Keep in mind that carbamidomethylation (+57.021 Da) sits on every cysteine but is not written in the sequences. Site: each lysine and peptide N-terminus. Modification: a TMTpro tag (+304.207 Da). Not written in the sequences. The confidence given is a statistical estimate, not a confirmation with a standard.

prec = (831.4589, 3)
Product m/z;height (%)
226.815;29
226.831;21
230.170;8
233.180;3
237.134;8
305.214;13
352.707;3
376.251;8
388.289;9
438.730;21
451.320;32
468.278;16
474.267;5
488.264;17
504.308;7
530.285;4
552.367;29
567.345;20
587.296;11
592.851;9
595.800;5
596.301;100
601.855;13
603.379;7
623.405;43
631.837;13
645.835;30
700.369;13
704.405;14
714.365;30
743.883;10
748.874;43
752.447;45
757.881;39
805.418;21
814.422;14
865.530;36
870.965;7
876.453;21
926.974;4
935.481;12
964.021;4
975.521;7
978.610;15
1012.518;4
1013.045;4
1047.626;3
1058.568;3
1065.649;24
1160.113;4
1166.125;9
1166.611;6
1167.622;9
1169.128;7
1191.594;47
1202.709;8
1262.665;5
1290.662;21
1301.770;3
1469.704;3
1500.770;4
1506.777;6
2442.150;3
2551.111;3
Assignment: YVHGDVTDVHSLLEATK
Probability: 99%
Competing matches: none in contention
Elemental formula: C99[13C]14H180N24[15N]4O34
Error: -0.8 ppm
Share of listed intensity explained: 79%
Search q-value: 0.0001
Taxon: Bdellovibrio bacteriovorus
Order not fixed by the main ion series: G4-D5, T7-D8
Peaks accounted for: 237.13 internal-VH | 305.21 intact tag | 352.71 b(3)++ | 438.73 b(5)++ | 451.32 y(1) | 468.28 b(1) | 488.26 b(6)++ | 552.37 y(2) | 567.35 b(2) | 587.30 b(8)-H2O++ | 592.85 y(8)-H2O++ | 596.30 b(8)++ | 601.86 y(8)++ | 623.41 y(3) | 645.84 b(9)++ | 704.41 b(3) | 714.37 b(10)++ | 748.87 b(11)-H2O++ | 752.45 y(4) | 757.88 b(11)++ | 805.42 b(12)-H2O++ | 814.42 b(12)++ | 865.53 y(5) | 870.97 b(13)++ | 876.45 b(5) | 935.48 b(14)++ | 975.52 b(6) | 978.61 y(6) | 1012.52 b(16)-H2O++ | 1013.05 y(16)++ | 1047.63 y(7)-H2O | 1058.57 b(7)-H2O | 1065.65 y(7) | 1191.59 b(8) | 1202.71 y(8) | 1262.67 a(9) | 1290.66 b(9) | 1301.77 y(9)

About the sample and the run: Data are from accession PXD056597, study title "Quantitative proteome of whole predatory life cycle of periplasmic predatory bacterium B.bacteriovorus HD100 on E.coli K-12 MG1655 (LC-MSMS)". Species of origin: Bdellovibrio bacteriovorus HD100. Experimental condition: strain: HD100 and K-12 MG1655; material: cell pellet; genotype: wild type; medium: Ca/HEPES buffer. Protein digestion was performed with trypsin. Instrument = Orbitrap Fusion Lumos.